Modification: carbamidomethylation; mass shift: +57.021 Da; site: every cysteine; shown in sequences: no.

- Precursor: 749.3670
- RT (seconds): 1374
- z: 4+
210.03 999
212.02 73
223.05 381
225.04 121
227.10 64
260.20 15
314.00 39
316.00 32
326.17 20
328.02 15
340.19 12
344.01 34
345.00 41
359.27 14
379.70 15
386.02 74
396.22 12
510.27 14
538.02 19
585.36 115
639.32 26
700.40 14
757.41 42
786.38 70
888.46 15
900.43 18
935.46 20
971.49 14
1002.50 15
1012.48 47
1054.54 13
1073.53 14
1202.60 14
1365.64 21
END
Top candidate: LD[-18.0106]GKNEFPEISTTSKYEANMGDPEVLK
Probability correct: 80%
Could also be: anything else (confidence 20%)
Precursor neutral mass: 2993.439 Da
Peaks accounted for: 260.20 [y2 +LK], 359.27 [y3 +V], 585.36 [y5 +PE], 700.40 [y6 +D], 757.41 [y7 +G], 888.46 [y8 +M], 1002.50 [y9 +N], 1073.53 [y10 +A], 1365.64 [y12 +YE], 935.46 [y17++], 396.22 [b4], 510.27 [b5 +N], 639.32 [b6 +E], 786.38 [b7 +F], 1012.48 [b9 +PE]

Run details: Proteolysis was carried out with trypsin. The mass spectrometer used was Q Exactive HF, with HCD as the fragmentation method.